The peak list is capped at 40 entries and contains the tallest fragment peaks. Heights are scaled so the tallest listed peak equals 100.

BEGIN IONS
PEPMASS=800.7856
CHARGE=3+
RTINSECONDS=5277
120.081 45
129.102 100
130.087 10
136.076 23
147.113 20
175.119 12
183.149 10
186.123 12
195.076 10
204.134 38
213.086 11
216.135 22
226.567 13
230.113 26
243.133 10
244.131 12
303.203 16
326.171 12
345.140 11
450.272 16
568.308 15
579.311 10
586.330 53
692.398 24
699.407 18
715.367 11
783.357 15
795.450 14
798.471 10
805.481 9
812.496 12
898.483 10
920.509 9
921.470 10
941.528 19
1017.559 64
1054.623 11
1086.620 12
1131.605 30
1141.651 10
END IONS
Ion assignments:
120.081 → F immonium
129.102 → y1-H2O
130.087 → y1-NH3
147.113 → y1
186.123 → y2-H2O
204.134 → y2
213.086 → b2-NH3
216.135 → internal-SK
230.113 → b2
243.133 → internal-LE
244.131 → internal-DK
303.203 → y3
326.171 → internal-PDI
345.140 → b3
450.272 → y4
568.308 → b5-H2O
579.311 → y5
692.398 → y6
699.407 → b6
715.367 → internal-PDILEF
805.481 → y7
812.496 → b7
920.509 → y8
941.528 → b8
1017.559 → y9
1054.623 → b9
1131.605 → y10
1141.651 → b10
Possible peptides:
#1 TQDKLILELSKNPDILEFVGK - 99%
Modifications: none
Formula: C109H182N26O34
Theoretical neutral mass: 2399.3312 Da
Bonds covered: 17 of 20
Protein: Coenzyme A biosynthesis bifunctional protein CoaBC (coaBC, H9UDH5)
Protein positions: 288-308
Species: Fervidobacterium pennivorans
Residues the ladder does not order: T1-Q2, K4-I6

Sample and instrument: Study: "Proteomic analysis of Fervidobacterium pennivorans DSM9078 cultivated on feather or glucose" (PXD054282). Sample origin: Fervidobacterium pennivorans DSM 9078. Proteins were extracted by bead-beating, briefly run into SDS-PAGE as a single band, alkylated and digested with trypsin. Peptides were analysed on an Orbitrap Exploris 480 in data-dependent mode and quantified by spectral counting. Sample details: strain: DSM 9078; genome: CP003260. Enzyme used for proteolysis: trypsin. Instrument: Orbitrap Exploris 480.